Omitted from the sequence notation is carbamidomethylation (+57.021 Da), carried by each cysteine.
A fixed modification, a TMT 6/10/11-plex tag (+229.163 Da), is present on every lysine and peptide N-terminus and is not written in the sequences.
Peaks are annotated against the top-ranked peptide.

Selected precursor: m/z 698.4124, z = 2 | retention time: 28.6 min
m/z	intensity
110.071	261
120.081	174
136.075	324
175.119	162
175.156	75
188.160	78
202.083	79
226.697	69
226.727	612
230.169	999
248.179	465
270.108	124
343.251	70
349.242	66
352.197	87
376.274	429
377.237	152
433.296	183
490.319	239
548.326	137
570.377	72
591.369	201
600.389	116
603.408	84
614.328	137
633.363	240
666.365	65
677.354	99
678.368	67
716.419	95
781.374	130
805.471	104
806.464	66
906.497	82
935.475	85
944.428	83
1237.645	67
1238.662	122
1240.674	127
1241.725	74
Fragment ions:
  230.169 tag ion
  376.274 y1+
  490.319 b2+
  591.369 y3+
  120.081 Imm-F
  377.237 b1+
  805.471 b5+
  603.408 b3+
  906.497 b6+
  806.464 b5+ isotope
  349.242 a1+
What it could be: {"FILSN[Deamidated]TNK": 0.60, "FLSIDSQK": 0.35}
Different peptides fit this precursor.
Precursor neutral mass: 1394.810 Da

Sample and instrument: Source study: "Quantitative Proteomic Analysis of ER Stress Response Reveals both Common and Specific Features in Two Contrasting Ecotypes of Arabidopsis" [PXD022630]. Source species: Arabidopsis thaliana. Experimental condition: material: whole seedlings. For digestion, trypsin was used. Measured on Q Exactive (HCD).